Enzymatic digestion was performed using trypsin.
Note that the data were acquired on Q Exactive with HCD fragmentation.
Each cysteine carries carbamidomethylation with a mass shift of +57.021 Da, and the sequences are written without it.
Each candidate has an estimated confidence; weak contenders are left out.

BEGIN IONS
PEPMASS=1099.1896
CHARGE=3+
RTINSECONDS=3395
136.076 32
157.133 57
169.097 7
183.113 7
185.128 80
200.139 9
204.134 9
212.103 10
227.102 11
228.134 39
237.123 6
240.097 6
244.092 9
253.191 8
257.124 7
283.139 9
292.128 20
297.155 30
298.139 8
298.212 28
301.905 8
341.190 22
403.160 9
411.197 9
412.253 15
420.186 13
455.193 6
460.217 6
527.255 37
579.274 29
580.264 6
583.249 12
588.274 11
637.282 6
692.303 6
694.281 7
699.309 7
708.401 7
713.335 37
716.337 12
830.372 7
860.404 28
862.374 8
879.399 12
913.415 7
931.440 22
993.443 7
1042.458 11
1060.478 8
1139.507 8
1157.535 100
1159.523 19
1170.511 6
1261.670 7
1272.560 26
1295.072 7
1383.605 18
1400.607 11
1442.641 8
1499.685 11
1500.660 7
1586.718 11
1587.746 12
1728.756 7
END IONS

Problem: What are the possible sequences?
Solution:
1) ALINPAQYQQYYQQSVQDPEAFWGEHGK, probability 0.99

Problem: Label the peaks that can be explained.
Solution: 1157.535 is y10 | 185.128 is b2 | 157.133 is a2 | 228.134 is int. IN | 527.255 is y5 | 713.335 is y6 | 136.076 is Imm-Y | 297.155 is int. PAQ | 579.274 is y10^2+ | 860.404 is y7 | 298.212 is b3 | 1272.560 is y11 | 341.190 is y3 | 931.440 is y8 | 292.128 is int. QY | 1383.605 is y12-NH3 | 412.253 is b4 | 420.186 is int. QYQ | 583.249 is int. YQQY | 716.337 is int. PAQYQQ | 1499.685 is y13 | 227.102 is int. PE | 588.274 is int. PAQYQ | 1586.718 is y14 | 1400.607 is y12 | 212.103 is int. NP | 200.139 is int. IN-CO | 411.197 is int. NPAQ | 204.134 is y2 | 283.139 is int. NPA | 244.092 is int. QD | 1442.641 is y24^2+ | 1060.478 is y9 | 298.139 is int. PEA | 257.124 is int. QQ | 169.097 is int. PA | 708.401 is b7 | 455.193 is int. QYY | 460.217 is int. PAQY | 692.303 is y12-NH3^2+

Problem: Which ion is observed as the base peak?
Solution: Identity of m/z 1157.535: y10 - the last 10 residues (PEAFWGEHGK), charge 1+.

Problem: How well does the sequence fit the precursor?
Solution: Error +3.0 ppm vs. calculated m/z 1099.1863.

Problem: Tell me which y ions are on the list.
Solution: y2, y3, y5, y6, y7, y8, y9, y10, y11, y12, y13, y14 and y24.